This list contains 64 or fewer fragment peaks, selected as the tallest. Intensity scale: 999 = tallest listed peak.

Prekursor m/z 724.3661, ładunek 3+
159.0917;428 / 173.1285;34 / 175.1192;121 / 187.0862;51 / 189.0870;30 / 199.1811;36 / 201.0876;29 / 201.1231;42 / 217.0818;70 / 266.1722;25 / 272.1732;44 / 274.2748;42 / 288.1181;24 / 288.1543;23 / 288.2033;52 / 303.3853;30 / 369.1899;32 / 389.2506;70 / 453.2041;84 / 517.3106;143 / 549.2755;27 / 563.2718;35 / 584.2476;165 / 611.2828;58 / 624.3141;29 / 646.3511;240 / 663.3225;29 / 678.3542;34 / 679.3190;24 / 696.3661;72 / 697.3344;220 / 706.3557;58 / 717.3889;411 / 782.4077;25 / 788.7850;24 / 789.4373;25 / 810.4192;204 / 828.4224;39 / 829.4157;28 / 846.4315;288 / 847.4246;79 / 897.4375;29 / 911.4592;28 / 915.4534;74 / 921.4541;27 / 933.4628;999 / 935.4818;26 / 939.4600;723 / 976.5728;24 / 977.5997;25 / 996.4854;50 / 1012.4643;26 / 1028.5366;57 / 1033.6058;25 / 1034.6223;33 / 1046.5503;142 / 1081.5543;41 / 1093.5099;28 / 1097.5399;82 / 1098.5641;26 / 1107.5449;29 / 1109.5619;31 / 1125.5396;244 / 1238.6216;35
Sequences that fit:
1) DTVHMLLEWLSEAEQTLR	99%
Mass error: +1.7 ppm | Share of listed intensity explained: 82% | Bonds covered: 16 of 17 | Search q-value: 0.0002 | Protein match: Microtubule-actin cross-linking factor 1, isoforms 6/7 (MACF1, O94854) | Residues: 2903-2920 | Species: Homo sapiens | Order not shown by the fragments: V3-H4
Labelled peaks:
159.0917;428 = imm W / 173.1285;34 = internal TV-CO / 175.1192;121 = y1 / 187.0862;51 = unassigned / 189.0870;30 = a2 / 199.1811;36 = unassigned / 201.0876;29 = internal EA / 201.1231;42 = internal TV / 217.0818;70 = b2 / 266.1722;25 = unassigned / 272.1732;44 = unassigned / 274.2748;42 = unassigned / 288.1181;24 = internal SEA / 288.1543;23 = a3 / 288.2033;52 = y2 / 303.3853;30 = unassigned / 369.1899;32 = unassigned / 389.2506;70 = y3 / 453.2041;84 = b4 / 517.3106;143 = y4 / 549.2755;27 = unassigned / 563.2718;35 = b9^2 / 584.2476;165 = b5 / 611.2828;58 = unassigned / 624.3141;29 = unassigned / 646.3511;240 = y5 / 663.3225;29 = unassigned / 678.3542;34 = unassigned / 679.3190;24 = b6-H2O / 696.3661;72 = unassigned / 697.3344;220 = b6 / 706.3557;58 = unassigned / 717.3889;411 = y6 / 782.4077;25 = unassigned / 788.7850;24 = unassigned / 789.4373;25 = unassigned / 810.4192;204 = b7 / 828.4224;39 = y7-H2O / 829.4157;28 = unassigned / 846.4315;288 = y7 / 847.4246;79 = unassigned / 897.4375;29 = unassigned / 911.4592;28 = a8 / 915.4534;74 = y8-H2O / 921.4541;27 = b8-H2O / 933.4628;999 = y8 / 935.4818;26 = unassigned / 939.4600;723 = b8 / 976.5728;24 = unassigned / 977.5997;25 = unassigned / 996.4854;50 = unassigned / 1012.4643;26 = unassigned / 1028.5366;57 = y17^2 / 1033.6058;25 = unassigned / 1034.6223;33 = unassigned / 1046.5503;142 = y9 / 1081.5543;41 = unassigned / 1093.5099;28 = unassigned / 1097.5399;82 = a9 / 1098.5641;26 = unassigned / 1107.5449;29 = unassigned / 1109.5619;31 = unassigned / 1125.5396;244 = b9 / 1238.6216;35 = b10

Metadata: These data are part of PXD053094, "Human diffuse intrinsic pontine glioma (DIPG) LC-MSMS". The sample under study is from Homo sapiens. Experimental condition: material: anti-Flag immunoprecipitate from whole-cell lysate; extract: Flag affinity pull-down, SDS-PAGE gel bands. Protein cleavage by trypsin. Peptides were fragmented with HCD and the spectra were recorded on Q Exactive HF.